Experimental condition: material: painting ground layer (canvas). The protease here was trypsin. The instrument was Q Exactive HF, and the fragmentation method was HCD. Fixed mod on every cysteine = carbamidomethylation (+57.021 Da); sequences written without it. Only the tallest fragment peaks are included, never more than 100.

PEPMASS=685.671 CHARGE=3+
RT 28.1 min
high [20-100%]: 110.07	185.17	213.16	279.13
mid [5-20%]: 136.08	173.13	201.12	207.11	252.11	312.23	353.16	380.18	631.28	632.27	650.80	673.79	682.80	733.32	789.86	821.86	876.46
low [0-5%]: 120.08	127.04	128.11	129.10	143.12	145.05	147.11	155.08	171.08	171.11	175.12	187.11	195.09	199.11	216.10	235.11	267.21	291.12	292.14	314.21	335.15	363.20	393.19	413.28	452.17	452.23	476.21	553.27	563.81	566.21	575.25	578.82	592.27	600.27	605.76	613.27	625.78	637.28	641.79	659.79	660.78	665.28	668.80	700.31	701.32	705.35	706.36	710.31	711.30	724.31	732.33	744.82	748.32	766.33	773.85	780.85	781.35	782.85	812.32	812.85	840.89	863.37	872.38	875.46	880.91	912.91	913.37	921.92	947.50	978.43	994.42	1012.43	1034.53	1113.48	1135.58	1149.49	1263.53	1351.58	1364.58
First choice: VLVTPGHCNVM[+15.9949]TVHNTPY (confidence 0.99)
Molecular formula: C89H139N25O27S2 | Matched intensity: 68% | Backbone bonds with an ion: 9 of 17 | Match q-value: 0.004 | Observed mass: 2053.991 Da | Stretches of unproven order: V1-L2, P5-G6, C8-V10, M11-V13, H14-N15, P17-Y18
Explained peaks:
- 110.07: immonium H
- 136.08: immonium Y
- 155.08: internal-PG
- 171.11: internal-TP-CO
- 173.13: internal-VT-CO
- 185.17: a2+
- 195.09: internal-GH
- 199.11: internal-TP
- 201.12: internal-VT
- 213.16: b2+
- 216.10: internal-NT
- 252.11: internal-HN
- 279.13: y2+
- 292.14: internal-PGH
- 312.23: b3+
- 314.21: internal-LVT
- 335.15: internal-HNT-H2O
- 353.16: internal-HNT
- 380.18: y3+
- 393.19: internal-TPGH
- 413.28: b4+
- 452.17: internal-PGHC
- 452.23: internal-TVHN
- 476.21: y4-H2O+
- 566.21: internal-PGHCN
- 613.27: y5-H2O+
- 631.28: y5+
- 665.28: internal-PGHCNV
- 744.82: y12++
- 789.86: y14-CH4SO++
- 812.85: y14-H2O++
- 821.86: y14++
- 863.37: y15-H2O++
- 872.38: y15++
- 912.91: y16-H2O++
- 921.92: y16++
- 978.43: y8+
- 1351.58: y11+